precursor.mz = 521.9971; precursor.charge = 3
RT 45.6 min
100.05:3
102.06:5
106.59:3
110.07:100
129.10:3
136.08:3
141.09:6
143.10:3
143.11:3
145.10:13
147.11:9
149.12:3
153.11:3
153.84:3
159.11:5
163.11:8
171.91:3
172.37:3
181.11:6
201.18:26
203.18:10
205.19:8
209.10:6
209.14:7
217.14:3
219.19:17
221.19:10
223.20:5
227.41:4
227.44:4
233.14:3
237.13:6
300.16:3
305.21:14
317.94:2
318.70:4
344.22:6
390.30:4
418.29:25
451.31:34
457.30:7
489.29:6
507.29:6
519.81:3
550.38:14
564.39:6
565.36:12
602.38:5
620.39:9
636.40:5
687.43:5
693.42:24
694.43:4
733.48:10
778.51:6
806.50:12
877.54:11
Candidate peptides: {"(itraq8)-LFAGLAHVK(itraq8)": "99%"}
Mods: an iTRAQ 8-plex tag on the N-terminus and an iTRAQ 8-plex tag on K9
Chemical formula: C60[13C]14H122N18[15N]2O16
Monoisotopic mass: 1562.9758 Da
Matched intensity: 55%
Bond coverage: 8 of 8
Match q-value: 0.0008
Stretches of unproven order: none
Peak annotations: 110.07 is immonium H, 181.11 is internal AH-CO, 209.10 is internal AH, 237.13 is internal HV, 305.21 is tag ion, 344.22 is y3(2+), 390.30 is a1, 418.29 is b1, 451.31 is y1, 550.38 is y2, 565.36 is b2, 636.40 is b3, 687.43 is y3, 693.42 is b4, 778.51 is a5, 806.50 is b5, 877.54 is b6

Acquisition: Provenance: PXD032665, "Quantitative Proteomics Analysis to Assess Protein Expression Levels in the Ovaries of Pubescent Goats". Material from Capra hircus was analysed. Sample details: strain: Anhui white goat; material: ovary; itraq mix: prepubertal and pubertal ovaries. Digestion: trypsin. MS/MS acquired on Q Exactive HF.